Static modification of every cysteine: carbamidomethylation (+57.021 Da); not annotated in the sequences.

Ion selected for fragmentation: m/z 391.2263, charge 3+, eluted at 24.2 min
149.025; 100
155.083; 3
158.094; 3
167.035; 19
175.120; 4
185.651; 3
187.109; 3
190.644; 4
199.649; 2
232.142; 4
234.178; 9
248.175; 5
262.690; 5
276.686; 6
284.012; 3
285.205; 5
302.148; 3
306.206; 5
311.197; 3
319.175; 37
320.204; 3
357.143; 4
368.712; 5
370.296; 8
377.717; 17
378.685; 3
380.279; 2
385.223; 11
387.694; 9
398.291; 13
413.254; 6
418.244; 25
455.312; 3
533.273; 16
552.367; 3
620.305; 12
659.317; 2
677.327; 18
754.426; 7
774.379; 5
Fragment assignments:
155.083 int. PG
158.094 y1-NH3
175.120 y1
187.109 int. VS
190.644 b3-H2O 2+
199.649 b3 2+
232.142 y2
248.175 b4 2+
276.686 b5 2+
285.205 b2
302.148 y3-NH3
311.197 b6-H2O 2+
319.175 y3
320.204 b6 2+
357.143 int. PGSD
368.712 b7-H2O 2+
370.296 a3
377.717 b7 2+
378.685 y8-H2O 2+
380.279 b3-H2O
385.223 precursor-H2O 3+
387.694 y8 2+
398.291 b3
418.244 y4
533.273 y5
552.367 b5
620.305 y6
659.317 y7-H2O
677.327 y7
754.426 b7
774.379 y8
Peptide candidates:
  RKLPGSDVSGR: 99%
Mods: none
Molecular formula: C48H86N18O16
Explained intensity: 62%
Backbone bonds with an ion: 9 of 10
Residues the ladder does not order: R1-K2

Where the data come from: Sample organism: Homo sapiens. Protein digestion was performed with trypsin. Fragmentation mode: HCD.